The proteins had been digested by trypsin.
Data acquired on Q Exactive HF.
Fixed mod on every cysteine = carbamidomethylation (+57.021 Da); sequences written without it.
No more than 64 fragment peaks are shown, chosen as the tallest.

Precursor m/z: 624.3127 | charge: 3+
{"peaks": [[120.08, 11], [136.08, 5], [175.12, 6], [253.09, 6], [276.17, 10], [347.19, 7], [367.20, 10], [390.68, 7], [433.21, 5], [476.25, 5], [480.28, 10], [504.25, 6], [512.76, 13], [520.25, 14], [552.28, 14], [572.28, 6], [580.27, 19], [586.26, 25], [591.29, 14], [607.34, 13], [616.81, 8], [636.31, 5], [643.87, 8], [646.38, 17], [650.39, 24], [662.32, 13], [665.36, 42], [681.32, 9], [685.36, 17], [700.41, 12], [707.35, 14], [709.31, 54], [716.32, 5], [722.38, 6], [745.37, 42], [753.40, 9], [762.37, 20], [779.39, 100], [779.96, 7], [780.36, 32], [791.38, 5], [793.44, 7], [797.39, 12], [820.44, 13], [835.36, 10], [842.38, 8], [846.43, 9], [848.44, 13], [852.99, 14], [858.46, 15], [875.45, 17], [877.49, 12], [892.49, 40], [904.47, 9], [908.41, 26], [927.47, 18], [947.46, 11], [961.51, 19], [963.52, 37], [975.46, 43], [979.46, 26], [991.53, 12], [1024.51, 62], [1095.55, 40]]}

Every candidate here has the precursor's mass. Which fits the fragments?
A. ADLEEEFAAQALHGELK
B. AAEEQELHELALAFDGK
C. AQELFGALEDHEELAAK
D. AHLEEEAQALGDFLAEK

D, which is AHLEEEAQALGDFLAEK.

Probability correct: 99%
Matched peaks: 347.19 y3, 607.34 y5, 722.38 y6, 779.39 y7, 892.49 y8, 963.52 y9, 580.27 b5, 709.31 b6, 780.36 b7, 390.68 b7++, 908.41 b8, 979.46 b9, 762.37 y7-NH3, 875.45 y8-NH3, 552.28 a5, 433.21 int. LGDF, 120.08 imm. F